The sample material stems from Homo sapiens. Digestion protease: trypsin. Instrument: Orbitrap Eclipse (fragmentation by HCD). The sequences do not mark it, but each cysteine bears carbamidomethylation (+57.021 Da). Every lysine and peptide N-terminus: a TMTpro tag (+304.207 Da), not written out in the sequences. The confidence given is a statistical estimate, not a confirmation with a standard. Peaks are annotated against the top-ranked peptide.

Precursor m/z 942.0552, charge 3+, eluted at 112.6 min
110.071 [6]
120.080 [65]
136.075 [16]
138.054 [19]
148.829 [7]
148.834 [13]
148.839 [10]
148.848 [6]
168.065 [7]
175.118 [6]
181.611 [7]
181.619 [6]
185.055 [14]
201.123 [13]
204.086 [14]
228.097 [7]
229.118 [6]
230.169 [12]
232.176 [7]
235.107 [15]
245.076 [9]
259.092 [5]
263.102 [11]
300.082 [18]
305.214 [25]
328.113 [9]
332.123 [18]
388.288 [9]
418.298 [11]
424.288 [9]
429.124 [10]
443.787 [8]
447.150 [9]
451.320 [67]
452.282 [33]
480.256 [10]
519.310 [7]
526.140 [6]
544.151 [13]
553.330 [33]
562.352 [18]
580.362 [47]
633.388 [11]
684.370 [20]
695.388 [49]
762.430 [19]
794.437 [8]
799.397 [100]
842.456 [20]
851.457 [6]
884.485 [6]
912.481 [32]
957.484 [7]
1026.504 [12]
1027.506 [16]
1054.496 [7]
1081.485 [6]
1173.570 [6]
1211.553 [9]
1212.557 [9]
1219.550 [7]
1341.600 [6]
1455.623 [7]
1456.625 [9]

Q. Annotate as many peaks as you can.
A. 120.080: immonium F, 201.123: int. DL-CO, 229.118: int. DL, 235.107: int. DF-CO, 245.076: int. DE, 263.102: int. DF, 305.214: whole tag, 424.288: a1, 451.320: y1, 452.282: b1, 553.330: b2, 562.352: y2-H2O, 580.362: y2, 684.370: b3, 695.388: y3, 799.397: b4, 842.456: y4, 884.485: a5, 912.481: b5, 957.484: y5, 1026.504: y6-H3PO4, 1027.506: b6, 1173.570: y7-H3PO4, 1211.553: b8-H3PO4, 1212.557: b8-H3PO4 isotope, 1455.623: b10-H3PO4, 1456.625: b10-H3PO4 isotope

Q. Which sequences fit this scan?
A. FTMDLDS(ph)DEDFS(ph)DFDEK
Assignment confidence: confident
Competing matches: none

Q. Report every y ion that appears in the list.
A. y1, y2, y3, y4 and y5.